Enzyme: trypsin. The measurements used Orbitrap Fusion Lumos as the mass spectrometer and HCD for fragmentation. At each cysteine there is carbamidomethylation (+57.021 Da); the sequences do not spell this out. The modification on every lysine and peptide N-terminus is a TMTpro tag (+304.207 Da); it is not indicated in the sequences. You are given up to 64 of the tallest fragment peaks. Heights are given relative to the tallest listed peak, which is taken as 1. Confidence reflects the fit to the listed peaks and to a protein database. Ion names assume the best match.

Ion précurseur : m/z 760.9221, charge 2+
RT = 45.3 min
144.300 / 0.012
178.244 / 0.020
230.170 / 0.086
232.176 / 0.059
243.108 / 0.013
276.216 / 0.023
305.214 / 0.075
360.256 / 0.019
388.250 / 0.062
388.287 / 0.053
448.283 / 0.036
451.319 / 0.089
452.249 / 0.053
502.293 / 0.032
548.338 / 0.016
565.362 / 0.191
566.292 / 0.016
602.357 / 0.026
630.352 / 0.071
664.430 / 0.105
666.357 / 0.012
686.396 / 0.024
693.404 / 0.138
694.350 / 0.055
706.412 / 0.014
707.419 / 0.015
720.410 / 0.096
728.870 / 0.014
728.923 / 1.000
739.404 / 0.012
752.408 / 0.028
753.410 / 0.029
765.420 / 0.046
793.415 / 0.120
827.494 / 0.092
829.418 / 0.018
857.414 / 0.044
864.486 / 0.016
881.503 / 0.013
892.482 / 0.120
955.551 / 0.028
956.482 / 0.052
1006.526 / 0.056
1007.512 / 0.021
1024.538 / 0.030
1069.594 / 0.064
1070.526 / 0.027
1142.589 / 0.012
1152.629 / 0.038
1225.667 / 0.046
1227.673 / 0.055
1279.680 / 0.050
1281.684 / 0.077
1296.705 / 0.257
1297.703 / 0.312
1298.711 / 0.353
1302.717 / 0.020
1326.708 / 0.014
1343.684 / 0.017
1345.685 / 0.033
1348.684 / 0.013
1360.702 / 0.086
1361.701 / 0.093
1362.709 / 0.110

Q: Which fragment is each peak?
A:
ion	m/z
y1 +K	451.319
y2 +N	565.362
y3 +V	664.430
y4 +Y	827.494
y5 +Q	955.551
y6 +N	1069.594
b1 +M[+15.9949]	452.249
b2 +N	566.292
b3 +Q	694.350
b4 +Y	857.414
b5 +V	956.482
b6 +N	1070.526
y2-NH3	548.338
b2-CH4SO	502.293
b3-CH4SO	630.352
b4-CH4SO	793.415
b5-CH4SO	892.482
b6-CH4SO	1006.526
a3	666.357
a4	829.418
precursor-CH4SO^2+	728.923
precursor-NH3^2+	752.408
whole tag	305.214

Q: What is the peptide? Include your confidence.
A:
#1 M[+15.9949]NQYVNK [0.99]

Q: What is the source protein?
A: Ras-related protein Rab-7a (RAB7A, P51149), residues 25 to 31.

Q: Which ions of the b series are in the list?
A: b1, b2, b3, b4, b5 and b6.

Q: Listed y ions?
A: y1, y2, y3, y4, y5 and y6.

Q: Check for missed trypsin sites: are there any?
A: Missed cleavages: none.